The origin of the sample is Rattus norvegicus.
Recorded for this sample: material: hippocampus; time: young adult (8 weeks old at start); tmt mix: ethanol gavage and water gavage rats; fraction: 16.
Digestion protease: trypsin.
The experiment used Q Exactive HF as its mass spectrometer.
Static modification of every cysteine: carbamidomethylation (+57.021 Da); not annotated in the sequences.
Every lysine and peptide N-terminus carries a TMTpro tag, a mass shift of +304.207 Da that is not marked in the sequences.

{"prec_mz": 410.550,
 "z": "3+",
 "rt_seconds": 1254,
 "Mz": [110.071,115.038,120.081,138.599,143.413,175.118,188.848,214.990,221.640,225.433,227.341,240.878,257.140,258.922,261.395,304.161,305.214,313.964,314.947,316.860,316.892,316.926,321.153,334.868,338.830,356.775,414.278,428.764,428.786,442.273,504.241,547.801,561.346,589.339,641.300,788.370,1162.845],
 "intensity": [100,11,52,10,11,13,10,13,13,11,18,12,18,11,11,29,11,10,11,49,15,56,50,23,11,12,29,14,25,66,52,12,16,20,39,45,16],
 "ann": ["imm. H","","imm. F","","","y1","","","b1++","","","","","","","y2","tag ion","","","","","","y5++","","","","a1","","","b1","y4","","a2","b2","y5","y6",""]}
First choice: HFHAEER - 0.99
PTMs: only the fixed ones
Formula: C48[13C]7H81N15[15N]2O15
Theoretical neutral mass: 1228.6274 Da
Intensity explained: 58%
Backbone bonds with an ion: 5 of 6
Precursor neutral mass: 1228.628 Da
Residues the ladder does not order: A4-E5